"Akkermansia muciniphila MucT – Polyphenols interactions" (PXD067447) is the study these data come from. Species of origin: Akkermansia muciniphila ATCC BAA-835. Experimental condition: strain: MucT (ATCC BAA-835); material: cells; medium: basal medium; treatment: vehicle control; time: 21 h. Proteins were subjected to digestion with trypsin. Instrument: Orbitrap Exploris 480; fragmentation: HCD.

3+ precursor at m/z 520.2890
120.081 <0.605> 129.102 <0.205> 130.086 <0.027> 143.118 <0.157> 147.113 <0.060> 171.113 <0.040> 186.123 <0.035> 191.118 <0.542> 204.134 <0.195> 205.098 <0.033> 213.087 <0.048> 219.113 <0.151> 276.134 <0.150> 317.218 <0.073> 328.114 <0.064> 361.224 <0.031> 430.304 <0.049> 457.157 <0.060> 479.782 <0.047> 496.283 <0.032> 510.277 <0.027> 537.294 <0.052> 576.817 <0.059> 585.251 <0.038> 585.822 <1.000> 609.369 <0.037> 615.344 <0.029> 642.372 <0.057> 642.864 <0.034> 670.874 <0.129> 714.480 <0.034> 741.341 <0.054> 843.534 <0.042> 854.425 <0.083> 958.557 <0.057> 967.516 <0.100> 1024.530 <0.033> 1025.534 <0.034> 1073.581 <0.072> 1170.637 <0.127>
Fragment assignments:
m/z 147.113: y1 +K
m/z 204.134: y2 +G
m/z 317.218: y3 +I
m/z 430.304: y4 +L
m/z 714.480: y7 +KGV
m/z 843.534: y8 +E
m/z 958.557: y9 +D
m/z 479.782: y9 2+
m/z 1073.581: y10 +D
m/z 537.294: y10 2+
m/z 1170.637: y11 +P
m/z 585.822: y11 2+
m/z 670.874: y13 2+ +GL
m/z 219.113: b2 +AF
m/z 276.134: b3 +G
m/z 129.102: y1-H2O
m/z 130.086: y1-NH3
m/z 186.123: y2-H2O
m/z 576.817: y11-H2O 2+
m/z 191.118: a2
m/z 143.118: internal GL-CO
m/z 171.113: internal GL
m/z 205.098: internal FG
m/z 213.087: internal PD
m/z 328.114: internal PDD
m/z 457.157: internal PDDE
m/z 585.251: internal PDDEK
m/z 120.081: immonium F
Leading candidate: AFGLPDDEKGVLIGK - 99%
Modified residues: none
Chemical formula: C71H115N17O22
Theoretical neutral mass: 1557.8403 Da
Error: +3.1 ppm
Cleavages seen: 11 of 14
Measured neutral mass: 1557.845 Da
Residues the ladder does not order: A1-F2, K9-V11